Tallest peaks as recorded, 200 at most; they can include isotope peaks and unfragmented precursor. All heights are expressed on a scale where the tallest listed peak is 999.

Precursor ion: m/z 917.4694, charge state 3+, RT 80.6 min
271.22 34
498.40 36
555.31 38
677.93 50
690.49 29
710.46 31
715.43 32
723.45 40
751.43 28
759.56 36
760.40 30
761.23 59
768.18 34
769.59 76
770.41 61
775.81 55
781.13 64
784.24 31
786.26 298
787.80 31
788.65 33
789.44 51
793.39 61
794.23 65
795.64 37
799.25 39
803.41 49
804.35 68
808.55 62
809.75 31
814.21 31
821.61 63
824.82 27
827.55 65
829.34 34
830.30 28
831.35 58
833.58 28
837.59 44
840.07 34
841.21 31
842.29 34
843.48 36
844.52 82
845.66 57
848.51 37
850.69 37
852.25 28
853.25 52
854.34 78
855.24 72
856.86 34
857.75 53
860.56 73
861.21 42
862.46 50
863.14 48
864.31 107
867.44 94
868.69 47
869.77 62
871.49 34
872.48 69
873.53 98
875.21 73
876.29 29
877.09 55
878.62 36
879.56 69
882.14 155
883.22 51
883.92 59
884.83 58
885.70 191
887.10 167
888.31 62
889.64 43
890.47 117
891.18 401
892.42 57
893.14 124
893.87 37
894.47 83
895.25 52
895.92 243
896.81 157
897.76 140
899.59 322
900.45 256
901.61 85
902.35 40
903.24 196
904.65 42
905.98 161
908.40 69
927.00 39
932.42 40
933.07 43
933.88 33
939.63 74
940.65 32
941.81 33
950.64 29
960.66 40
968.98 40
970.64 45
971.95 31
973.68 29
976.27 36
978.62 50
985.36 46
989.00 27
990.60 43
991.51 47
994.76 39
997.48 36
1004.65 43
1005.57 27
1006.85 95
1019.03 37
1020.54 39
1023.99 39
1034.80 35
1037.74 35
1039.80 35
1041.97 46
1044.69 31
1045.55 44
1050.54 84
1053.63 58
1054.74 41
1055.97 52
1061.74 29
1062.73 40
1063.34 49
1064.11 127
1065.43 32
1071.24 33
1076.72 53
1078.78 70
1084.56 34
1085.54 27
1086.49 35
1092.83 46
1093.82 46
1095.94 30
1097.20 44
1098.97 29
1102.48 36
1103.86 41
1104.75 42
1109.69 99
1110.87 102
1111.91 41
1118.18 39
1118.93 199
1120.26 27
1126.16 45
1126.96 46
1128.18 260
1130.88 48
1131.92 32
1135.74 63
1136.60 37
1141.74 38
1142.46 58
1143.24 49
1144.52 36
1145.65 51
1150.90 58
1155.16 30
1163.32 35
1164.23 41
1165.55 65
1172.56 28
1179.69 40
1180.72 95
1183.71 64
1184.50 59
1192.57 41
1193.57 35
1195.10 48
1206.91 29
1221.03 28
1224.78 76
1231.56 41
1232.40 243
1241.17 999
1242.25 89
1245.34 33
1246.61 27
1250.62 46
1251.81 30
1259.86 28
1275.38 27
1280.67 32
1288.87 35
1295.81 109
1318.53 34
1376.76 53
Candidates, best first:
* [Carbamidomethyl]-NVNIQNFHTSWKDGLGLC[Carbamidomethyl]ALIHR	very low
Neutral mass: 2749.386 Da
Peak assignments: y7-H2O or y15²⁺ = 864.31 | y7 = 882.14 | y7 iso1 = 883.22 | b7 = 887.10

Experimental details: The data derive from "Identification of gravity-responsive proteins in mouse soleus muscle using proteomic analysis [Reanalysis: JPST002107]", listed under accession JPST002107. Material from Mus musculus was analysed. Recorded for this sample: strain: C57BL/6J; material: soleus muscle; treatment: hindlimb unloading. Proteolytic enzyme: trypsin. These spectra were measured on LTQ Orbitrap Elite. Fragment tolerance: 0.5 m/z.